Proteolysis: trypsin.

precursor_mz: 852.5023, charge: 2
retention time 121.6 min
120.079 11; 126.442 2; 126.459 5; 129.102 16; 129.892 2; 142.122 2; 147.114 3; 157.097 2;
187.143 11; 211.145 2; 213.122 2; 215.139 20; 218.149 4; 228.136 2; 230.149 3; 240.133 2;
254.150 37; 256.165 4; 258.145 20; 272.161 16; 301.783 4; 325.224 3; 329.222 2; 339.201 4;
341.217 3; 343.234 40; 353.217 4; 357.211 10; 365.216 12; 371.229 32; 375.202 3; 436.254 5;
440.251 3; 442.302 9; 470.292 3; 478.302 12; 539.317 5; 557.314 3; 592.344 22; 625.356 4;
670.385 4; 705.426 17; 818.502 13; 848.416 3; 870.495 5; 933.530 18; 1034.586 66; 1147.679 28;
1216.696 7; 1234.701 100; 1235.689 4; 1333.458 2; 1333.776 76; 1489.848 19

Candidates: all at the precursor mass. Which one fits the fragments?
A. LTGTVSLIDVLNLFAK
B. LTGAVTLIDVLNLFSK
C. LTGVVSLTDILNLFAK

C, which is LTGVVSLTDILNLFAK. Matched b and y ions by option: 9 for A, 4 for B and 17 for C.

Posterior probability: 99%
Peak annotations: 120.079 imm F, 129.102 y1-H2O, 147.114 y1, 157.097 internal GV, 187.143 a2, 215.139 b2, 218.149 y2, 228.136 internal LN, 240.133 internal TGV-H2O, 254.150 b3-H2O, 256.165 internal GVV, 258.145 internal TGV, 272.161 b3, 341.217 internal ILN, 343.234 a4, 353.217 b4-H2O, 357.211 internal TGVV, 365.216 y3, 371.229 b4, 375.202 internal NLF, 442.302 a5, 470.292 b5, 478.302 y4, 539.317 b6-H2O, 592.344 y5, 705.426 y6, 818.502 y7, 933.530 y8, 1034.586 y9, 1147.679 y10, 1216.696 y11-H2O, 1234.701 y11, 1333.776 y12, 1489.848 y14